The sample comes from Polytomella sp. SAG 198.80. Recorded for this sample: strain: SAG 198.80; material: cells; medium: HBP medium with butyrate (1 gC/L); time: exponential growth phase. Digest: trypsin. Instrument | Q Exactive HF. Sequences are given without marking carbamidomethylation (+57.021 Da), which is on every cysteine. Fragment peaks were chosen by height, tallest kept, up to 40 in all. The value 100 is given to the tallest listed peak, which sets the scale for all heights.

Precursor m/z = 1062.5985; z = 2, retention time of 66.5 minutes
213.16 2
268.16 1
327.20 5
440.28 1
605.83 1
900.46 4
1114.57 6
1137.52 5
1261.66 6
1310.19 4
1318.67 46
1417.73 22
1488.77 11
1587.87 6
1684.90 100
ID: VLNLPVAVGFTLYYSALAGR - firm, 99%
Chemical formula: C101H158N24O26
Intensity explained: 95%
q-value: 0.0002
Neutral mass: 2123.182 Da
Labelled peaks: 213.16 [b_2] | 268.16 [internal PVA] | 327.20 [b_3] | 440.28 [b_4] | 900.46 [y_8] | 1114.57 [y_10] | 1261.66 [y_11] | 1318.67 [y_12] | 1417.73 [y_13] | 1488.77 [y_14] | 1587.87 [y_15] | 1684.90 [y_16]